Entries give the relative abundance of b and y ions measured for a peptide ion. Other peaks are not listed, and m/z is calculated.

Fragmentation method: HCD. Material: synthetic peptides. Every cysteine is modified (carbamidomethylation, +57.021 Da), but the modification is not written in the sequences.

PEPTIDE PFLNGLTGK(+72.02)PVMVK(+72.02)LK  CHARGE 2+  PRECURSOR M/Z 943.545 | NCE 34
147.1128 16 y1
245.1284 87 b2
260.1969 14 y2
358.2125 27 b3
460.3130 50 y3
472.2554 10 b4
529.2769 9 b5
559.3813 22 y4
598.8373 3 b11^2
642.3610 6 b6
690.4219 25 y5
743.4086 8 b7
800.4301 3 b8
886.5430 100 y7
1000.5462 12 b9
1086.6592 10 y8
1143.6805 28 y9
1196.6674 5 b11
1244.7283 44 y10
1327.7079 5 b12
1357.8124 5 y11
1414.8337 17 y12
1426.7762 4 b13
1528.8767 16 y13
1641.9608 7 y14

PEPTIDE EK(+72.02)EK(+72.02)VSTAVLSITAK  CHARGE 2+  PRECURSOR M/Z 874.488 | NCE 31
147.1128 43 y1
218.1499 9 y2
319.1976 25 y3
330.1660 100 b2
432.2816 18 y4
459.2086 24 b3
519.3137 32 y5
632.3978 13 y6
645.3874 16 y12^2
659.3246 4 b4
731.4662 18 y7
758.3931 1 b5
801.4352 2 b14^2
802.5033 21 y8
903.5510 11 y9
946.4728 3 b7
990.5830 85 y10
1017.5099 2 b8
1089.6514 35 y11
1289.7675 57 y12
1418.8101 1 y13

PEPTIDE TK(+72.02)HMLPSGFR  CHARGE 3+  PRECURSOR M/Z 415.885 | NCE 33
175.1190 24 y1
220.1186 2 b3^2
282.1505 17 y5^2
285.6389 1 b4^2
302.1711 9 b2
322.1874 3 y2
379.2088 17 y3
439.2299 100 b3
466.2408 62 y4
563.2936 90 y5
570.2704 19 b4
676.3777 3 y6
683.3545 4 b5
807.4182 2 y7

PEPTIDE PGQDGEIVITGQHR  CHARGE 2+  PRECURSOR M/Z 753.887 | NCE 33
155.0815 12 b2
175.1190 31 y1
283.1401 41 b3
312.1779 8 y2
398.1670 51 b4
440.2365 3 y3
455.1885 5 b5
497.2579 20 y4
555.3067 2 y10^2
584.2311 33 b6
598.3056 60 y5
612.8202 2 y11^2
676.8495 2 y12^2
697.3151 19 b7
705.3602 5 y13^2
711.3896 78 y6
796.3835 15 b8
810.4581 100 y7
909.4677 4 b9
923.5421 65 y8
1010.5153 1 b10
1052.5847 20 y9
1109.6062 66 y10
1224.6332 46 y11
1332.6543 3 b13
1352.6917 6 y12
1409.7131 20 y13

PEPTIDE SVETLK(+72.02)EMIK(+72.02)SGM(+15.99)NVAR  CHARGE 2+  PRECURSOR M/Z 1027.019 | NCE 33
175.1190 27 y1
187.1077 46 b2
246.1561 30 y2
316.1503 26 b3
345.2245 9 y3
417.1980 40 b4
459.2674 19 y4
530.2820 17 b5
532.2819 1 y9^2
597.8021 1 y10^2
606.3028 6 y5
662.3234 1 y11^2
663.3243 39 y6
724.3711 3 b12^2
730.3981 11 b6
750.3563 96 y7
762.3815 3 y12^2
859.4407 18 b7
869.4473 3 y14^2
950.4724 100 y8
990.4812 8 b8
1063.5564 56 y9
1103.5653 4 b9
1194.5969 66 y10
1303.6814 1 b10
1323.6395 85 y11
1523.7556 54 y12
1636.8397 10 y13
1737.8873 4 y14
1866.9299 1 y15

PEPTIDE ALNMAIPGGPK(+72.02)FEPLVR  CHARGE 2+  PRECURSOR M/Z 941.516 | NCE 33
175.1190 7 y1
185.1284 4 b2
299.1714 12 b3
430.2119 8 b4
484.3242 11 y4
501.2490 11 b5
529.3057 3 y8^2
557.8164 1 y9^2
586.3271 1 y10^2
613.3668 2 y5
614.3331 2 b6
634.8535 9 y11^2
691.3956 1 y12^2
760.4352 3 y6
768.4073 1 b8
1057.6040 3 y8
1114.6255 3 y9
1171.6470 4 y10
1268.6997 100 y11
1381.7838 7 y12
1452.8209 4 y13
1583.8615 1 y14

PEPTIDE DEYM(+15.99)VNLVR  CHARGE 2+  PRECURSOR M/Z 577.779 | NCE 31
175.1190 95 y1
245.0768 77 b2
274.1874 11 y2
387.2714 12 y3
408.1401 19 b3
455.7444 24 y7^2
501.3144 64 y4
555.1755 10 b4
600.3828 100 y5
747.4182 38 y6
910.4815 35 y7
1039.5240 1 y8

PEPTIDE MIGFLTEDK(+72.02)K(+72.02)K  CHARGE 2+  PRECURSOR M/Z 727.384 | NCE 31
147.1128 26 y1
245.1318 68 b2
302.1533 54 b3
347.2289 28 y2
396.2109 6 y5^2
449.2217 13 b4
503.2768 9 y7^2
547.3450 20 y3
554.2732 3 b9^2
562.3058 4 b5
576.8110 1 y8^2
661.8638 2 y10^2
662.3719 31 y4
663.3535 17 b6
791.4146 19 y5
892.4622 79 y6
1005.5463 55 y7
1152.6146 9 y8
1209.6361 100 y9
1307.6552 1 b10
1322.7202 6 y10

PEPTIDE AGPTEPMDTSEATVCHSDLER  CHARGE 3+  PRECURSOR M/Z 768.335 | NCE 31
129.0659 23 b2
175.1190 91 y1
226.1186 12 b3
304.1616 9 y2
327.1663 14 b4
378.6854 6 y6^2
417.2456 32 y3
456.2089 19 b5
458.7007 2 y7^2
508.2349 11 y8^2
532.2725 37 y4
619.3046 47 y5
752.8384 30 y13^2
875.8722 11 y15^2
916.3942 74 y7
924.3986 100 y16^2
988.9199 19 y17^2
1015.4626 30 y8
1039.4437 31 y18^2
1064.9435 5 b20^2
1116.5103 38 y9
1187.5474 37 y10
1316.5900 3 y11
1403.6219 25 y12

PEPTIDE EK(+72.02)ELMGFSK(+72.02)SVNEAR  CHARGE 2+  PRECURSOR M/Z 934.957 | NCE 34
175.1190 26 y1
246.1561 18 y2
330.1660 27 b2
375.1987 5 y3
459.2086 33 b3
489.2416 11 y4
555.2829 5 y9^2
572.2926 4 b4
588.3100 6 y5
675.3420 25 y6
875.4581 14 y7
962.4902 43 y8
1109.5586 25 y9
1166.5801 100 y10
1297.6205 57 y11
1410.7046 26 y12
1539.7472 25 y13

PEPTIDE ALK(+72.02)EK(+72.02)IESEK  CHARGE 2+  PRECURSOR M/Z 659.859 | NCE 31
147.1128 31 y1
185.1284 36 b2
276.1554 9 y2
363.1874 38 y3
385.2445 44 b3
403.2187 2 y6^2
467.7400 1 y7^2
492.2300 39 y4
514.2871 12 b4
567.7981 75 y8^2
586.8059 1 b9^2
605.3141 38 y5
624.3401 26 y9^2
714.4033 8 b5
805.4302 43 y6
827.4873 2 b6
934.4728 100 y7
956.5299 1 b7
1043.5619 1 b8
1134.5889 68 y8
1172.6045 1 b9

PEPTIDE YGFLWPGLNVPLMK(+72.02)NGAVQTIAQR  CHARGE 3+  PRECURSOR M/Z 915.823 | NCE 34
175.1190 100 y1
368.1605 29 b3
374.2146 30 y3
588.3464 29 y5
716.4050 47 y6
815.4734 31 y7
943.5320 66 y9
1057.5748 32 y10
1257.6909 31 y11
1598.8683 26 y14